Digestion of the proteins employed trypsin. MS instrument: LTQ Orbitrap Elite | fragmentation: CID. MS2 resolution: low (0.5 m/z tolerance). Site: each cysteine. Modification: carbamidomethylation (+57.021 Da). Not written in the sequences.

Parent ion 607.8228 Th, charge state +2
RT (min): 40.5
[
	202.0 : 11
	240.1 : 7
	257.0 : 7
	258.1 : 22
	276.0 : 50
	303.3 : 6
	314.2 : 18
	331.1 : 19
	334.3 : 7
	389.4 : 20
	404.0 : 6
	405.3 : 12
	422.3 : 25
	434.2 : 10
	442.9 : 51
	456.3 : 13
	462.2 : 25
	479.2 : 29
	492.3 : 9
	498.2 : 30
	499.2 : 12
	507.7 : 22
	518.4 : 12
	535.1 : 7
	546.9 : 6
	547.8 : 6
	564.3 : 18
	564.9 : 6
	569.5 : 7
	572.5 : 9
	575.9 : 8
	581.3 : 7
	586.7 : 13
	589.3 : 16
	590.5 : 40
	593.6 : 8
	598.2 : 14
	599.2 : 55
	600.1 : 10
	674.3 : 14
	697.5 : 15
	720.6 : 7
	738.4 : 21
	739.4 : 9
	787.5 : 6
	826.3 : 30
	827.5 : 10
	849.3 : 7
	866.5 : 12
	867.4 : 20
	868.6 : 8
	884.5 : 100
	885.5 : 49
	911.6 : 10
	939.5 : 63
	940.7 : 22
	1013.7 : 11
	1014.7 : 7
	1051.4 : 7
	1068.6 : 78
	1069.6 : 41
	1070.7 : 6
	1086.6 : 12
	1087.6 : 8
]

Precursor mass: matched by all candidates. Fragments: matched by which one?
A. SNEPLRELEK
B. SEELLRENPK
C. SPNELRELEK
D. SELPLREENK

Answer: A, SNEPLRELEK.

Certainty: very strong
Fragment assignments:
b2: 202.0
y2-H2O: 258.1
y2: 276.0
b3-NH3: 314.2
b3: 331.1
y3: 389.4
y7²⁺: 442.9
y4: 518.4
y9²⁺: 564.3
prec-H2O²⁺: 599.2
y5: 674.3
b6: 697.5
y6: 787.5
b7: 826.3
b7+i: 827.5
y7-H2O: 866.5
y7: 884.5
y7+i: 885.5
b8: 939.5
b8+i: 940.7
b9-NH3: 1051.4
b9: 1068.6
b9+i: 1069.6